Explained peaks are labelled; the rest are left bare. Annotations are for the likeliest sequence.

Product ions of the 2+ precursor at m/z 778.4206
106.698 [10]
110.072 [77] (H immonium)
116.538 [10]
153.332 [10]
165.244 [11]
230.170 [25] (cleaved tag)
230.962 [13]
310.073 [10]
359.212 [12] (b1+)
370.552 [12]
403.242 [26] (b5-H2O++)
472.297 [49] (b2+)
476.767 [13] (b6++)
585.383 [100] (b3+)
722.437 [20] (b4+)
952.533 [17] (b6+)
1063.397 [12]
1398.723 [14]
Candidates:
#1 [TMT6plex]-ELLHTEVQNLM	0.99
PTMs: a TMT 6/10/11-plex tag on the N-terminus; Mass error: -0.8 ppm; Cleavages seen: 5 of 10; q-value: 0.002; Measured neutral mass: 1554.827 Da; Order not shown by the fragments: T5-E6, V7-M11

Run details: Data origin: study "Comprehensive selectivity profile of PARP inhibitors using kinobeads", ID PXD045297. Organism of origin: Homo sapiens. Conditions of this sample: material: lysate mix of HEK293, K-562, HepG2 cells and placenta; method: kinobeads pull-down, TMT labelled. Cleaved with trypsin.